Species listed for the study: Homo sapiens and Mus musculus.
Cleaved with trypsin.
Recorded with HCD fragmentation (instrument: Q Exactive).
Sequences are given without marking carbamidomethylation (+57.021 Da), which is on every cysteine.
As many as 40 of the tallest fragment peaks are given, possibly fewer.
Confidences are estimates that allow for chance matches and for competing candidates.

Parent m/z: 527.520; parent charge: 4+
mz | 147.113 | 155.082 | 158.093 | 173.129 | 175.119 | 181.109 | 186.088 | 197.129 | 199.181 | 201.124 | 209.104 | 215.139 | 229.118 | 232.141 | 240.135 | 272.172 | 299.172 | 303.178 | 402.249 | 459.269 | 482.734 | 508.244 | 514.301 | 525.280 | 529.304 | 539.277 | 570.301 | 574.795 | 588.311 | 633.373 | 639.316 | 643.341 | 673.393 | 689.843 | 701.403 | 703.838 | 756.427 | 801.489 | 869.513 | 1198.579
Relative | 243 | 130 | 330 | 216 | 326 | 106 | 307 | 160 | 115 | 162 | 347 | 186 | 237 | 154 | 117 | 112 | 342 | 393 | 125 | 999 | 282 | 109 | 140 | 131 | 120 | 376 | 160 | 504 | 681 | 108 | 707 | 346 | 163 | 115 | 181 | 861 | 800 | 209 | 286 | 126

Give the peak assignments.
y1 +R at 175.119, y2 +G at 232.141, y3 +A at 303.178, y4 +V at 402.249, y5 +G at 459.269, y6 +E at 588.311, b2 +HA at 209.104, b9++ at 482.734, b10++ +L at 539.277, b11++ +A at 574.795, b12++ +E at 639.316, b13++ +E at 703.838, y1-NH3 at 158.093, y6-H2O at 570.301, a2 at 181.109, internal-EV-CO at 201.124, internal-EV at 229.118, internal-NLA at 299.172

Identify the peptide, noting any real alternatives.
HAAEVARDNLAEELEGVAGR
Estimated confidence: near certain

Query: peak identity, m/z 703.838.
Assignment for m/z 703.838: b13++, i.e. the first 13 residues (HAAEVARDNLAEE), charge 2+.

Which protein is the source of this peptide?
Nestin (NES, P48681, Homo sapiens), residues 75 to 94.